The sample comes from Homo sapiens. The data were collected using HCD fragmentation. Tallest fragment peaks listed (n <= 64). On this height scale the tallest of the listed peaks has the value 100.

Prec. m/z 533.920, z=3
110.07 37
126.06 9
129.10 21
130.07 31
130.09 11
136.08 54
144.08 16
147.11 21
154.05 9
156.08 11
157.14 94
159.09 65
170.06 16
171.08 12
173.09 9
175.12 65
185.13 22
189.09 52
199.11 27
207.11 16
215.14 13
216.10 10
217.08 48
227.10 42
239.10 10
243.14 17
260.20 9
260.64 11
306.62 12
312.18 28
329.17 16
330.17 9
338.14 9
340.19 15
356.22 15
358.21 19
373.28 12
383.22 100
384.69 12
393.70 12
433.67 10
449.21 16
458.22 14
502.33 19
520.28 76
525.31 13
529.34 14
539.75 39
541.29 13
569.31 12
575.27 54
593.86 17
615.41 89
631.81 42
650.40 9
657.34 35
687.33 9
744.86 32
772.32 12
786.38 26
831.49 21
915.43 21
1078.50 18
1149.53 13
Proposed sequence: [Gln->pyro-Glu]-QPELAYEEHHAHR
Probability: 0.99
Modifications: cyclisation to pyroglutamate on the N-terminus; Formula: C70H98N22O22; Monoisotopic mass: 1598.7226 Da; Share of listed intensity explained: 59%; Neutral mass: 1598.738 Da
Annotated peaks: 175.12 y1 +R, 312.18 y2 +H, 383.22 y3 +A, 520.28 y4 +H, 260.64 y4²⁺, 657.34 y5 +H, 329.17 y5²⁺, 786.38 y6 +E, 393.70 y6²⁺, 915.43 y7 +E, 458.22 y7²⁺, 1078.50 y8 +Y, 539.75 y8²⁺, 1149.53 y9 +A, 575.27 y9²⁺, 631.81 y10²⁺ +L, 744.86 y12²⁺ +PE, 338.14 b3 +[Gln->pyro-Glu]-QPE, 384.69 y6-H2O²⁺, 449.21 y7-H2O²⁺, 687.33 y11-H2O²⁺, 157.14 internal LA-CO, 185.13 internal LA, 199.11 internal PE-CO, 215.14 internal EL-CO, 227.10 internal PE, 243.14 internal EL, 340.19 internal PEL, 110.07 imm H, 136.08 imm Y